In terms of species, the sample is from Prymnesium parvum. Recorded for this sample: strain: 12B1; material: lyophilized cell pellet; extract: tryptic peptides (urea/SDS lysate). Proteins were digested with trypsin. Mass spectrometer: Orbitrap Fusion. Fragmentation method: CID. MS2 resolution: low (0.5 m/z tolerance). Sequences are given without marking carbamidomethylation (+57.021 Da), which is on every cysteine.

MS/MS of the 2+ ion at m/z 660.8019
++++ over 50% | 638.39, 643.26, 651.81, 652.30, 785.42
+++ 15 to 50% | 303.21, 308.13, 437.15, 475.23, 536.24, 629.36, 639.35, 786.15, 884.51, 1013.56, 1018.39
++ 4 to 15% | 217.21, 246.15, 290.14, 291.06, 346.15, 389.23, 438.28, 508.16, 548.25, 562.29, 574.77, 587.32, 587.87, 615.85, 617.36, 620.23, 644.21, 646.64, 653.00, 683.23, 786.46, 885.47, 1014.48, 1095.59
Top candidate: FCEVFYGDRK, 0.99
PTMs: only the fixed ones | Precursor mass error: -5.8 ppm | Matched intensity: 63% | Protein: Glycerol-3-phosphate dehydrogenase [NAD(+)] (AB1Y20_003478, A0AB34JF36) | Protein's organism: Prymnesium parvum | Precursor neutral mass: 1319.589 Da
Annotation:
b2-H2O+ 290.14
b2-NH3+ 291.06
y2+ 303.21
b2+ 308.13
b3+ 437.15
b3+ isotope 438.28
y4+ 475.23
a4+ 508.16
b4+ 536.24
y9++ 587.32
y5+ 638.39
y5+ isotope 639.35
p-H2O++ 651.81
b5+ 683.23
y6+ 785.42
y7+ 884.51
y7+ isotope 885.47
y8+ 1013.56
y8+ isotope 1014.48
b8+ 1018.39